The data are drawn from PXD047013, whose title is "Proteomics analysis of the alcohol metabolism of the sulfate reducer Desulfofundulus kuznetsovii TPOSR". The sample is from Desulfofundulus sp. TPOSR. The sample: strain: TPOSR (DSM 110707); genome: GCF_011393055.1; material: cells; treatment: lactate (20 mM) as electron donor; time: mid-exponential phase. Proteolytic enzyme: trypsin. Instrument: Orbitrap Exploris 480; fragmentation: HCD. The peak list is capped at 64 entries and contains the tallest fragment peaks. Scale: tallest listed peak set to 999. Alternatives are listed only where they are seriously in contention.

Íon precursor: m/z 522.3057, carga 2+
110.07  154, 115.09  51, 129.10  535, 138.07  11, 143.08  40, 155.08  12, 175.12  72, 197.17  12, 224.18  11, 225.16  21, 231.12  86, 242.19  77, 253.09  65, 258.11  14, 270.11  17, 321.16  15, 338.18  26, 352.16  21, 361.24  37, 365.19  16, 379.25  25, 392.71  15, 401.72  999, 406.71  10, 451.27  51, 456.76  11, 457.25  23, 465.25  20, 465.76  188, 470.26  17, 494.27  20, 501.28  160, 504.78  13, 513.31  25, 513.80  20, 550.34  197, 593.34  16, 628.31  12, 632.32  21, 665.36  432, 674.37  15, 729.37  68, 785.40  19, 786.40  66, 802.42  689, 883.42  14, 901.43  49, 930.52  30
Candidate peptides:
  LKHDVLYR, probability 99%
Modified residues: none | Calculated monoisotopic mass: 1042.5924 Da | Backbone bonds with an ion: 7 of 7 | Protein: DNA-directed RNA polymerase subunit beta (rpoB, A0A1M6LZP6) | Position in protein: 276-283 | Order taken from the database: none
Explained peaks:
110.07	Imm-H
175.12	y1
224.18	b2-H2O
225.16	b2-NH3
242.19	b2
253.09	internal-HD
321.16	y2-NH3
338.18	y2
352.16	internal-HDV
361.24	b3-H2O
379.25	b3
392.71	y6-H2O²⁺
401.72	y6²⁺
451.27	y3
456.76	y7-H2O²⁺
457.25	y7-NH3²⁺
465.25	internal-HDVL
465.76	y7²⁺
494.27	b4
513.80	p-NH3²⁺
550.34	y4
593.34	b5
665.36	y5
785.40	y6-NH3
802.42	y6
930.52	y7